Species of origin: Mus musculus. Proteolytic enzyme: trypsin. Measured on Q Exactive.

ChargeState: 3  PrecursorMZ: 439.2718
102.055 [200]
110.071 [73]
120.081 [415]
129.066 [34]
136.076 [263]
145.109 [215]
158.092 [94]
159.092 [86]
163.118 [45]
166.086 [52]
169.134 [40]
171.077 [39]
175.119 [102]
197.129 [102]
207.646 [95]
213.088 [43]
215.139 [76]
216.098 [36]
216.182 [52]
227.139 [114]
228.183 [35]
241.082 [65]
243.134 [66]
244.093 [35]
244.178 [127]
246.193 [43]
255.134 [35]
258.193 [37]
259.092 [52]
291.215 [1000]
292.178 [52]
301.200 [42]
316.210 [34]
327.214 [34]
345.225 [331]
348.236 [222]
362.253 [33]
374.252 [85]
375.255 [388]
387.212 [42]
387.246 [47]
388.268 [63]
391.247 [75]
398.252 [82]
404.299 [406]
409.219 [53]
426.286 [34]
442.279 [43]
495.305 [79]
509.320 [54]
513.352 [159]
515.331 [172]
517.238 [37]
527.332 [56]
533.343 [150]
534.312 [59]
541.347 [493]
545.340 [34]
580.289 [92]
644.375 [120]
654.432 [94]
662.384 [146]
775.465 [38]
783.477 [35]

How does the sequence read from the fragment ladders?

With m/z 439.2718 and charge 3+, the precursor has a neutral mass of 1314.794 Da.

For the y series, read from the C-terminus and start from water plus a proton (19.018):
y1 291.215: +272.197 = K(+144.10)
y2 404.299: +113.084 = L/I
y3 533.343: +129.044 = E
y4 662.384: +129.041 = E
y5 775.465: +113.081 = L/I
Spacing between the final y ion and MH+: 540.34 = a gap of unknown composition

b ions: N-terminus first, starting mass one proton (1.007):
b1 244.178: +243.171 = V with the terminal +144.10
b2 345.225: +101.047 = T
b3 442.279: +97.054 = P
b4 541.347: +99.068 = V
b5 654.432: +113.085 = L/I
b6 783.477: +129.045 = E
Subtract the last b ion from the whole peptide (MH+, less water): 514.31 = a gap of unknown composition

The peptide comes out as (+144.10)-VTPVLEEIK(+144.10), calculated mass 1314.800 Da. Telling L from I takes more than these masses.

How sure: high
Assignments:
291.215 → y1
541.347 → b4
404.299 → y2
345.225 → b2
145.109 → cleaved tag
102.055 → imm(E)
515.331 → y3-H2O
513.352 → a4
533.343 → y3
662.384 → y4
244.178 → b1
644.375 → y4-H2O
197.129 → internal PV
654.432 → b5
215.139 → internal LE-CO
243.134 → internal LE
241.082 → internal EE-H2O
259.092 → internal EE
216.182 → a1
442.279 → b3
169.134 → internal PV-CO
775.465 → y5
783.477 → b6
327.214 → b2-H2O